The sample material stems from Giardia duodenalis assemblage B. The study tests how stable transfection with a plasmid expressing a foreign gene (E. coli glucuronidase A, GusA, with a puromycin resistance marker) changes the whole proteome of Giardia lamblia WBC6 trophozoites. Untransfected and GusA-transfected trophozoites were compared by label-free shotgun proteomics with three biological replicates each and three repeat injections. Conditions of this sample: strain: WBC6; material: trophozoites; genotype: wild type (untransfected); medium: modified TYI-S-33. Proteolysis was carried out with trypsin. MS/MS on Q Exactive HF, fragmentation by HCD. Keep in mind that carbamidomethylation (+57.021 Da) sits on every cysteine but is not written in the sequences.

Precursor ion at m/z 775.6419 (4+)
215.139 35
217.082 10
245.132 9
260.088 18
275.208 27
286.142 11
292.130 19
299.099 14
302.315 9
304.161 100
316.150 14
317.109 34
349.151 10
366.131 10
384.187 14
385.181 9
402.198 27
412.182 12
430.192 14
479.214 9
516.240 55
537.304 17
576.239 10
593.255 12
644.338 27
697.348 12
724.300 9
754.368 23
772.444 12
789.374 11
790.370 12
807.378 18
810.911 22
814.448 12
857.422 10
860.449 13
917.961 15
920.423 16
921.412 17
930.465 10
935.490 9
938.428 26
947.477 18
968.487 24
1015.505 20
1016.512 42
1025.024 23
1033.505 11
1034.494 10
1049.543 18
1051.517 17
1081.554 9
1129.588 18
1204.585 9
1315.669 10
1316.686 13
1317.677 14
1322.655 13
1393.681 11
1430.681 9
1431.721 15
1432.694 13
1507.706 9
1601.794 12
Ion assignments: 304.161 (y2 +ER), 516.240 (y4 +PD), 644.338 (y5 +K), 772.444 (y6 +K), 935.490 (y7 +Y), 1049.543 (y8 +N), 1322.655 (y10 +CI), 1393.681 (y11 +A), 697.348 (y11++), 1507.706 (y12 +N), 754.368 (y12++), 810.911 (y13++ +L), 860.449 (y14++ +V), 917.961 (y15++ +D), 968.487 (y16++ +T), 1025.024 (y17++ +L), 1081.554 (y18++ +I), 215.139 (b2 +TL), 807.378 (b7), 938.428 (b8 +M), 1051.517 (b9 +I), 1016.512 (y17-NH3++), 789.374 (b7-H2O), 790.370 (b7-NH3), 920.423 (b8-H2O), 921.412 (b8-NH3), 1033.505 (b9-H2O), 1034.494 (b9-NH3), 217.082 (int TD), 245.132 (int LM), 299.099 (int NSD-H2O), 316.150 (int TDV), 317.109 (int NSD), 366.131 (int SDY), 430.192 (int LNSD), 479.214 (int SDYL)
What it could be:
  TLNSDYLMILTDVLNACINYKKPDER [99%]
Mods: only the fixed ones | Formula: C135H219N35O44S2 | Error: -1.0 ppm | Matched intensity: 65% | Cleavages seen: 17 of 25 | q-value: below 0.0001 | Precursor neutral mass: 3098.538 Da